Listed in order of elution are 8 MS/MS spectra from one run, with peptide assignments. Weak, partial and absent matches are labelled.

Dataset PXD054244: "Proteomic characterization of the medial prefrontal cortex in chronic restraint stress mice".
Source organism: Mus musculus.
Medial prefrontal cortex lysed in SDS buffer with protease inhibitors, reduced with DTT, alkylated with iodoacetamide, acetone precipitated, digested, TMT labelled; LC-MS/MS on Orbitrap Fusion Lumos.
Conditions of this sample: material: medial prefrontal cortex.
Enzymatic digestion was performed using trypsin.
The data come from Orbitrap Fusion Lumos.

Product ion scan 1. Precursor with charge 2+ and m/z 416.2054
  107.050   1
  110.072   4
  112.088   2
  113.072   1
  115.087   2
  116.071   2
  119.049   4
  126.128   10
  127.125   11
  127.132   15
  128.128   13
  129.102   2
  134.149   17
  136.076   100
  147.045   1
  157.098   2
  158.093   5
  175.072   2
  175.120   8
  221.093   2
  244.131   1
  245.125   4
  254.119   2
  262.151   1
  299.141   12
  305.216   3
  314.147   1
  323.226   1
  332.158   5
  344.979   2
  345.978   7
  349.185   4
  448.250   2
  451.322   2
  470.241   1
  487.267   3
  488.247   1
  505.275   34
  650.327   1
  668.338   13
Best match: YYGVSSR
Estimated confidence: 0.98
Not ruled out: none
Order not fixed by the main ion series: none
Peaks accounted for:
112.09 → imm R-NH3
129.10 → GV-CO internal
136.08 → imm Y
157.10 → GV internal
158.09 → y(1)-NH3+
175.07 → SS internal
175.12 → y(1)+
221.09 → YG internal
244.13 → GVS internal
245.13 → y(2)-NH3+
262.15 → y(2)+
299.14 → a(2)+
332.16 → y(3)-NH3+
349.19 → y(3)+
448.25 → y(4)+
487.27 → y(5)-H2O+
488.25 → y(5)-NH3+
505.28 → y(5)+
650.33 → y(6)-H2O+
668.34 → y(6)+

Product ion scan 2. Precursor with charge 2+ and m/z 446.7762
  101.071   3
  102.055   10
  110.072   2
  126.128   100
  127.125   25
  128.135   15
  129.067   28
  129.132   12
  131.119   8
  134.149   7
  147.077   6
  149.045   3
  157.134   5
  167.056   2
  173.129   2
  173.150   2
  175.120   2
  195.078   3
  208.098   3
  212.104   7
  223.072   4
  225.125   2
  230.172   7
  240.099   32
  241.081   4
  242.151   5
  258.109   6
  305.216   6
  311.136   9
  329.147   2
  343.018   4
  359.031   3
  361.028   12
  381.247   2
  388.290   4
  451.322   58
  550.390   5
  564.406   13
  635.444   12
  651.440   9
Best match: unknown

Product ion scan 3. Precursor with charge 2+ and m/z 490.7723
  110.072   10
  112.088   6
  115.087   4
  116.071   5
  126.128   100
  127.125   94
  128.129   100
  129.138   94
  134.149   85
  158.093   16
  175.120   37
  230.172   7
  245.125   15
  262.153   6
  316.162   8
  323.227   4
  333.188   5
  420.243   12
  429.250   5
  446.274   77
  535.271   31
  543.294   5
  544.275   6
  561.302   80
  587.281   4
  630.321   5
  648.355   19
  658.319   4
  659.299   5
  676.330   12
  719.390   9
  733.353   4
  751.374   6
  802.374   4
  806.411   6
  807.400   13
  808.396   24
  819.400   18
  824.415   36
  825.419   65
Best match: none found

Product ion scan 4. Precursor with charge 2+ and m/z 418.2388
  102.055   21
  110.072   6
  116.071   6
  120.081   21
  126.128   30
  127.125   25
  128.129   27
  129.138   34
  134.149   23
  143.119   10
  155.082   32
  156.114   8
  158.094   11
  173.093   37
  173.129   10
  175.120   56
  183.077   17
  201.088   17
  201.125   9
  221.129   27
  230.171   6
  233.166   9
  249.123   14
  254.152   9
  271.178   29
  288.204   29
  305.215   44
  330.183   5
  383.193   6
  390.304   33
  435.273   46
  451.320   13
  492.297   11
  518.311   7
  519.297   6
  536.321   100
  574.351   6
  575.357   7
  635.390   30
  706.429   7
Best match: EAVTFLR
Estimated confidence: 0.98
Not ruled out: none
Order not fixed by the main ion series: none
Peaks accounted for:
102.06 → a(1)+
120.08 → imm F
158.09 → y(1)-NH3+
173.09 → a(2)+
173.13 → VT-CO internal
175.12 → y(1)+
183.08 → b(2)-H2O+
201.09 → b(2)+
201.13 → VT internal
221.13 → TF-CO internal
249.12 → TF internal
271.18 → y(2)-NH3+
288.20 → y(2)+
383.19 → b(4)-H2O+
435.27 → y(3)+
518.31 → y(4)-H2O+
519.30 → y(4)-NH3+
536.32 → y(4)+
635.39 → y(5)+
706.43 → y(6)+

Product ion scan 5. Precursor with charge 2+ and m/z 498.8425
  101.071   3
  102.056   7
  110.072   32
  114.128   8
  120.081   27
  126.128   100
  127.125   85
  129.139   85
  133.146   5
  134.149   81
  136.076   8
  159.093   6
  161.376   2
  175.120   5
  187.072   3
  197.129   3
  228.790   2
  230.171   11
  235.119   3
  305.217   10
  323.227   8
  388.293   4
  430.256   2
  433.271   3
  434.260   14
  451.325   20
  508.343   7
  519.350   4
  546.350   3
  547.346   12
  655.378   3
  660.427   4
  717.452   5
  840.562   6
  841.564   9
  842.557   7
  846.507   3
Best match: unassigned

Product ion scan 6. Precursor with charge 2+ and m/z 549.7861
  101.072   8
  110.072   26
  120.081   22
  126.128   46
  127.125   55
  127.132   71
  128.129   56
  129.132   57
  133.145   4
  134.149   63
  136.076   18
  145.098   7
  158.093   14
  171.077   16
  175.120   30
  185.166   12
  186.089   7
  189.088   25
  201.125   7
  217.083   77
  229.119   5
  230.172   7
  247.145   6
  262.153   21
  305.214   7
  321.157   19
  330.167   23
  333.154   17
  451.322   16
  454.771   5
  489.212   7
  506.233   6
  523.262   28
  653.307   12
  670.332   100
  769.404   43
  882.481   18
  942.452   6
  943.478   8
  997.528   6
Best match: TDLVFGQYR
Estimated confidence: 0.95
Not ruled out: none
Order not fixed by the main ion series: G6-Y8
Peaks accounted for:
101.07 → imm Q
120.08 → imm F
136.08 → imm Y
158.09 → y(1)-NH3+
175.12 → y(1)+
186.09 → GQ internal
189.09 → a(2)+
201.13 → DL-CO internal
217.08 → b(2)+
229.12 → DL internal
247.15 → VF internal
321.16 → y(2)-NH3+
330.17 → b(3)+
333.15 → FGQ internal
506.23 → y(4)-NH3+
523.26 → y(4)+
653.31 → y(5)-NH3+
670.33 → y(5)+
769.40 → y(6)+
882.48 → y(7)+
997.53 → y(8)+

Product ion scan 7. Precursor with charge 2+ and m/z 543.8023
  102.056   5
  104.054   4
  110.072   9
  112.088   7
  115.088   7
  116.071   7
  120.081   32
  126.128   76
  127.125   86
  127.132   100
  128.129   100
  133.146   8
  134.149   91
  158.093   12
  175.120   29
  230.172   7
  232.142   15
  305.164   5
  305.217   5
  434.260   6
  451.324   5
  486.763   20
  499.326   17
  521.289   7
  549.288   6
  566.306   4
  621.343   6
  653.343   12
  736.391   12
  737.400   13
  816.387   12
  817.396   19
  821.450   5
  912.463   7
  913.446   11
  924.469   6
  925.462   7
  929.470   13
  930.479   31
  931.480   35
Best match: no reliable match

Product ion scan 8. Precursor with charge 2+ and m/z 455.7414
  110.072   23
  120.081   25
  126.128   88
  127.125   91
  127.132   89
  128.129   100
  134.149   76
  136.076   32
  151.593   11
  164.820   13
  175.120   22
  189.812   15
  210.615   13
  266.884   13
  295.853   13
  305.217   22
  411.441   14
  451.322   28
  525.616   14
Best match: unknown